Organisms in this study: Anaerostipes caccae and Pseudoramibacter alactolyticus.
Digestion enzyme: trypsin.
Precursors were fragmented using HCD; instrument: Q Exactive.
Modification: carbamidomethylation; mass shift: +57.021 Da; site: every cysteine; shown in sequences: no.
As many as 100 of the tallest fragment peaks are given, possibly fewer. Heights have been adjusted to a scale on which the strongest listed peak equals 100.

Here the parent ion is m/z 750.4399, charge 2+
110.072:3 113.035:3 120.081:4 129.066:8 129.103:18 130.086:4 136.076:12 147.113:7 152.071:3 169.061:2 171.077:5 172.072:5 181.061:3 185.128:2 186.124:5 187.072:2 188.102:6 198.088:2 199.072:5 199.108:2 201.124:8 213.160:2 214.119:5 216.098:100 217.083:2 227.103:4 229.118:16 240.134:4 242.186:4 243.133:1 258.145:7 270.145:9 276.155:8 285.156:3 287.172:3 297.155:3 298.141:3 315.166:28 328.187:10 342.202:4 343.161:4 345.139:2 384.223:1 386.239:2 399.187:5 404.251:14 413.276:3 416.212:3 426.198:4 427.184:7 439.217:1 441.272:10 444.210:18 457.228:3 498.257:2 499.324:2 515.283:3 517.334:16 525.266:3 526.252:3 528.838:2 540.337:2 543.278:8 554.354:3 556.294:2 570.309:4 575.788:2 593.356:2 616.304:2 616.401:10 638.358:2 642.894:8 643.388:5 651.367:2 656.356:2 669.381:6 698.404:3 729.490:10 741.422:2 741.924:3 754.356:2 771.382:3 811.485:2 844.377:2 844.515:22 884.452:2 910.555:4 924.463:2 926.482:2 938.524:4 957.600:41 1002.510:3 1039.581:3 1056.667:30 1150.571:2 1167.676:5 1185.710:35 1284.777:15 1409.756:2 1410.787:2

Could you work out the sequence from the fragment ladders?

At charge 2+, a precursor m/z of 750.4399 gives a neutral mass of 1498.865 Da.

y ladder as read from the C-terminus, with water plus a proton (19.018) as the base:
y1 147.113: +128.095 = K
y2 276.155: +129.042 = E
y3 404.251: +128.096 = K
y4 517.334: +113.083 = L/I
y5 616.401: +99.067 = V
y6 729.490: +113.089 = L/I
y7 844.515: +115.025 = D
y8 957.600: +113.085 = L/I
y9 1056.667: +99.067 = V
y10 1185.710: +129.043 = E
y11 1284.777: +99.067 = V
From the last y ion up to MH+: 215.10 = maybe N + T, or Q + S; order not shown

Reading from the N-terminal end, the b series starts at a proton (1.007):
b2 216.098: +215.091 = maybe N + T, or Q + S; order not shown
b3 315.166: +99.068 = V
b4 444.210: +129.044 = E
b5 543.278: +99.068 = V
b6 656.356: +113.078 = L/I
b7 771.382: +115.026 = D

Reading, N- to C-terminus: <215.091>VEVLDLVLKEK (unresolved stretches are given as masses). Leu and Ile weigh the same, so both are written L.

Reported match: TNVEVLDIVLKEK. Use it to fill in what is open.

TN accounts for the 215.091 gap (calc. 215.091).
Calculated mass 1498.861 Da; observed 1498.865 Da.

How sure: 0.99
Explained peaks: 129.103: y1-H2O, 130.086: y1-NH3, 147.113: y1, 186.124: int. NV-CO, 188.102: a2, 198.088: b2-H2O, 199.072: b2-NH3, 201.124: int. VE-CO, 213.160: int. VL, 214.119: int. NV, 216.098: b2, 229.118: int. VE, 242.186: int. LK, 258.145: y2-H2O, 276.155: y2, 287.172: a3, 297.155: b3-H2O, 298.141: b3-NH3, 315.166: b3, 328.187: int. VEV, 342.202: int. EVL, 343.161: int. NVE, 386.239: y3-H2O, 404.251: y3, 416.212: a4, 426.198: b4-H2O, 427.184: b4-NH3, 441.272: int. VEVL, 444.210: b4, 457.228: int. EVLD, 499.324: y4-H2O, 515.283: a5, 517.334: y4, 525.266: b5-H2O, 526.252: b5-NH3, 528.838: y9++, 543.278: b5, 593.356: y10++, 616.401: y5, 642.894: y11++, 656.356: b6, 729.490: y6, 741.924: p-NH3++, 754.356: b7-NH3, 771.382: b7, 844.515: y7, 957.600: y8, 1056.667: y9, 1185.710: y10, 1284.777: y11